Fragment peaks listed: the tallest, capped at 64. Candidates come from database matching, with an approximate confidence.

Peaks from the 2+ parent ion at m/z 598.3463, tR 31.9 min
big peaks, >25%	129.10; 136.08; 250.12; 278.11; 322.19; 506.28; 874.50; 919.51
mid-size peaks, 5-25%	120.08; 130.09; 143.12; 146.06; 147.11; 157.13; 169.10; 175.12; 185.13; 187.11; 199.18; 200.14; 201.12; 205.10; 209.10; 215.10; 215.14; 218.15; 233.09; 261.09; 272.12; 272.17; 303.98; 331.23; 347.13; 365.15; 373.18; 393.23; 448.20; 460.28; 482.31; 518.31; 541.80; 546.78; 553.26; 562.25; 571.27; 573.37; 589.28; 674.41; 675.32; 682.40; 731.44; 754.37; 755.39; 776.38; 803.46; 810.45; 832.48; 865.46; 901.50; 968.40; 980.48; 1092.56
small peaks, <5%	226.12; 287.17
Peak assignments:
| m/z | ion |
|---|---|
| 147.11 | y1 |
| 218.15 | y2 |
| 331.23 | y3 |
| 803.46 | y8 |
| 874.50 | y9 |
| 506.28 | y10++ |
| 541.80 | y11++ |
| 185.13 | b2 |
| 322.19 | b3 |
| 393.23 | b4 |
| 865.46 | b9 |
| 129.10 | y1-H2O |
| 130.09 | y1-NH3 |
| 200.14 | y2-H2O |
| 201.12 | y2-NH3 |
| 157.13 | a2 |
Assignment: IAHAGSLTNLAK
Estimated probability: 0.99
PTMs: none | Precursor mass error: +5.0 ppm | Intensity explained: 31% | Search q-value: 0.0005 | Protein: Nucleolar protein 56 (NOP56, O00567) | Precursor neutral mass: 1194.678 Da | Specificity: one end was not made by the enzyme | Residues whose order the peaks leave open: G5-N9

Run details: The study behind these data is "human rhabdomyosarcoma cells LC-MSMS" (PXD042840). The analysed material came from Homo sapiens. Sample details: strain: RD cell line; EV-A71 strain H; material: cells; medium: DMEM with 2% FBS; treatment: EV-A71 infection + Pien Tze Huang; dose: 20 µg/mL Pien Tze Huang; MOI 0.01; time: 24 h. Enzymatic digestion was performed using trypsin. Instrument: Q Exactive HF (fragmentation by HCD).